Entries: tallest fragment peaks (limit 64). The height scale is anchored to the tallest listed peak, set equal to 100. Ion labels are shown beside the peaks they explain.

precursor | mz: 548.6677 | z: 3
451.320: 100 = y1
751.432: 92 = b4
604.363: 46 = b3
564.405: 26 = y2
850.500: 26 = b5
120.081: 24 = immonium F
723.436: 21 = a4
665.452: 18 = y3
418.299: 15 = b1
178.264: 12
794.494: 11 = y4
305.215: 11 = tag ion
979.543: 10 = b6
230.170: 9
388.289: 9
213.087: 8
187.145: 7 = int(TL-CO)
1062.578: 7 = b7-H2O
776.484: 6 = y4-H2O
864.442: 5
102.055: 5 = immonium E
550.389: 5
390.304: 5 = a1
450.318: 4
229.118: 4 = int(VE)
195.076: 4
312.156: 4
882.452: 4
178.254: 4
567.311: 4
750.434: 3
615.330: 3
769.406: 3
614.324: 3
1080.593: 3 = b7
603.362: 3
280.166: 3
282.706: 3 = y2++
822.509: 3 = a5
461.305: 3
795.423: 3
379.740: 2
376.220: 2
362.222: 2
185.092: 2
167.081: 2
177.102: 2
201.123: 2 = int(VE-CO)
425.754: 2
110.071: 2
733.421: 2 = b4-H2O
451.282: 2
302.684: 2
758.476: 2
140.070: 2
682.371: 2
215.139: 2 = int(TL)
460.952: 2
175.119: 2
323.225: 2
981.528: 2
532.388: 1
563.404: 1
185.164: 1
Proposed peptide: (+304.21)-IEGFVETLK(+304.21) [firm]
Modified residues: a TMTpro tag on the N-terminus and a TMTpro tag on K9
Chemical formula: C64[13C]14H128N12[15N]4O21
Calculated mass: 1642.9791 Da
Mass error: +1.3 ppm
Matched intensity: 77%
Bond coverage: 7 of 8
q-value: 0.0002
Protein match: Translation initiation factor eIF2B subunit beta (Eif2b2, Q99LD9)
Species: Mus musculus
Order taken from the database: E2-G3

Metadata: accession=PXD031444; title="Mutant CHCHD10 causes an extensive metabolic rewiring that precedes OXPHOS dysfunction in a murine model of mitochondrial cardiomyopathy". The specimen is from Mus musculus. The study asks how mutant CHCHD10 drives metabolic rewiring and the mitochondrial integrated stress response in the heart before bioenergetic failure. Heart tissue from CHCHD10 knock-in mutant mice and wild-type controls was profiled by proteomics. Experimental condition: material: heart. Proteins were digested with trypsin. The measurements used Orbitrap Fusion Lumos as the mass spectrometer and HCD for fragmentation.